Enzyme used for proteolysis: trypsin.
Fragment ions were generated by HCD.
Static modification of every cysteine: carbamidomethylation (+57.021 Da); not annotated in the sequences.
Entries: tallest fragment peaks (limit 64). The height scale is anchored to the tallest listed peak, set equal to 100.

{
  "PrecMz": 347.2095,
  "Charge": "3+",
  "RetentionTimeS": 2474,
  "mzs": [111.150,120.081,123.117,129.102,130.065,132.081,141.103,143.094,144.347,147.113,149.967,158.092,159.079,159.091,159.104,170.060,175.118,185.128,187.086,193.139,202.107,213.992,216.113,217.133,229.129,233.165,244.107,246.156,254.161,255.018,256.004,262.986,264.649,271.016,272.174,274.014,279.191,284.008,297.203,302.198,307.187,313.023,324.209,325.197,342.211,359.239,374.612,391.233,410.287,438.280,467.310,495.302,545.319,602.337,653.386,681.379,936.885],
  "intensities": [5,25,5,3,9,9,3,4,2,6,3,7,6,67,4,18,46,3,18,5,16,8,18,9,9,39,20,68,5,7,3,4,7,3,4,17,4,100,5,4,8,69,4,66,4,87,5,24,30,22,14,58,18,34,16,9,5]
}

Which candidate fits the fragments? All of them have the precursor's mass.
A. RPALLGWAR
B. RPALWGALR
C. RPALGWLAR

Answer: C
Series b and y, matched ions: 6 for A, 7 for B and 10 for C.

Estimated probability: 0.99
Peak labels: 359.24: y3, 246.16: y2, 159.09: immonium W, 325.20: b3, 495.30: b5, 175.12: y1, 602.34: y5, 410.29: a4, 438.28: b4, 244.11: int. GW, 545.32: y4, 216.11: int. GW-CO, 653.39: a6, 467.31: a5, 229.13: y2-NH3, 681.38: b6, 307.19: b3-H2O, 264.65: y4-NH3++, 158.09: y1-NH3, 297.20: a3, 254.16: b2, 342.21: y3-NH3, 185.13: int. AL